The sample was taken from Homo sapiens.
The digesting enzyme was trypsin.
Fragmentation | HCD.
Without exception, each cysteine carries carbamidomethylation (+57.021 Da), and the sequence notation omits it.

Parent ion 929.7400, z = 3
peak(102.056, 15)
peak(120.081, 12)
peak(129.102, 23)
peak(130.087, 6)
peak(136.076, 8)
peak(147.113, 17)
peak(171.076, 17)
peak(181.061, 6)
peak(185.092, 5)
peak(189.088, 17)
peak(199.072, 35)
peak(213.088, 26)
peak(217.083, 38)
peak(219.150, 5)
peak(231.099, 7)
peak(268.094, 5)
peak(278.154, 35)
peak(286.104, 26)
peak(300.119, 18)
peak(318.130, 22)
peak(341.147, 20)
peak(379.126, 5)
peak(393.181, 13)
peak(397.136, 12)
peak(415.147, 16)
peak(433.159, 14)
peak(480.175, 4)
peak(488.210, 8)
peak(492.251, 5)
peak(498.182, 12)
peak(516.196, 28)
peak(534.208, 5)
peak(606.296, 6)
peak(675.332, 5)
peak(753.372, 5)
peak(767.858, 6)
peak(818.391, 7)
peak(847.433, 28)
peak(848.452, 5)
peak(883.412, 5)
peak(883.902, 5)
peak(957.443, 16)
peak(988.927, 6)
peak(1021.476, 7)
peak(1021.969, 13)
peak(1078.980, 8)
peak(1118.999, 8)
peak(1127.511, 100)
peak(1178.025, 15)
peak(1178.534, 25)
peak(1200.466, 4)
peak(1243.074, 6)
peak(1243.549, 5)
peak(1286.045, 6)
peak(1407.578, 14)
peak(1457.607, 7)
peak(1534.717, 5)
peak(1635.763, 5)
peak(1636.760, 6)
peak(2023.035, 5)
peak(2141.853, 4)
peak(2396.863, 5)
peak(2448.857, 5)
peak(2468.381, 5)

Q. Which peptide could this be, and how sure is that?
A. ESSETPDQFMTADETRN[+0.9840]LQNVDMK
Posterior probability: 0.90
Runners-up: ESSETPDQFMTADETRNLQ[+0.9840]NVDMK [0.05]

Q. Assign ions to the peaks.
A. 102.056 = a1; 120.081 = imm. F; 129.102 = y1-H2O; 130.087 = y1-NH3; 147.113 = y1; 185.092 = PD-CO internal; 189.088 = a2; 199.072 = b2-H2O; 213.088 = PD internal; 217.083 = b2; 231.099 = ET internal; 278.154 = y2; 286.104 = b3-H2O; 300.119 = SET-H2O internal; 318.130 = SET internal; 341.147 = PDQ internal; 393.181 = y3; 415.147 = b4-H2O; 433.159 = b4; 492.251 = y4; 516.196 = b5-H2O; 534.208 = b5; 606.296 = y5; 767.858 = y13(2+); 818.391 = y14(2+); 847.433 = y7; 883.902 = y15(2+); 957.443 = y16(2+); 1021.476 = y17(2+); 1021.969 = y17(2+)+i; 1078.980 = y18(2+); 1118.999 = y19-NH3(2+); 1127.511 = y19(2+); 1178.025 = y20(2+); 1178.534 = y20(2+)+i; 1286.045 = y22(2+); 1534.717 = y13; 1635.763 = y14; 1636.760 = y14+i

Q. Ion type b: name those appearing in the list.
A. b2, b4 and b5.